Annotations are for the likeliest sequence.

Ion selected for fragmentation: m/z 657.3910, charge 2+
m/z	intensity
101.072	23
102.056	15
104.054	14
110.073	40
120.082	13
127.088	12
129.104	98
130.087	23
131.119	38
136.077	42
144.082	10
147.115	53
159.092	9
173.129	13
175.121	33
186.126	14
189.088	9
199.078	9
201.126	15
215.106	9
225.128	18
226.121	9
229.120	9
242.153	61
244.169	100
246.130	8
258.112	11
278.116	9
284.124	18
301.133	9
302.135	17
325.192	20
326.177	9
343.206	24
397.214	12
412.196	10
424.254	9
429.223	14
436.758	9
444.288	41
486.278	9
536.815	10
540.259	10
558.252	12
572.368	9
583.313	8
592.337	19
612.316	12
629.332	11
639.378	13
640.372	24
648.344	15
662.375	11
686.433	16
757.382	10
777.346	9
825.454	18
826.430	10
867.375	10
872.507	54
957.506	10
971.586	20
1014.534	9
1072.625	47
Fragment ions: y1 (147.115); y4 (444.288); y6 (686.433); y7 (872.507); y7++ (436.758); y8 (971.586); y9 (1072.625); y9++ (536.815); b2 (242.153); b3 (343.206); y1-H2O (129.104); y1-NH3 (130.087); y10-NH3++ (592.337); b2-NH3 (225.128); b3-H2O (325.192); b3-NH3 (326.177); b4-H2O (424.254); immonium Q (101.072); immonium W (159.092)
First choice: LQTVWNKPTVK (confidence 0.99)
Modified residues: none
Calculated mass: 1312.7503 Da
Precursor error: +13.0 ppm
Backbone bonds with an ion: 6 of 10
Protein match: Prosaposin (PSAP, P07602)
Protein positions: 49-59
Order not shown by the fragments: L1-Q2, N6-K7, P8-V10

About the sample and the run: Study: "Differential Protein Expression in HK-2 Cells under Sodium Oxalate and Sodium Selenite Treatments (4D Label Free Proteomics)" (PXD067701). Taxonomy: Homo sapiens. Conditions of this sample: strain: HK-2; material: cells. The proteins had been digested by trypsin. Measured on Q Exactive (HCD).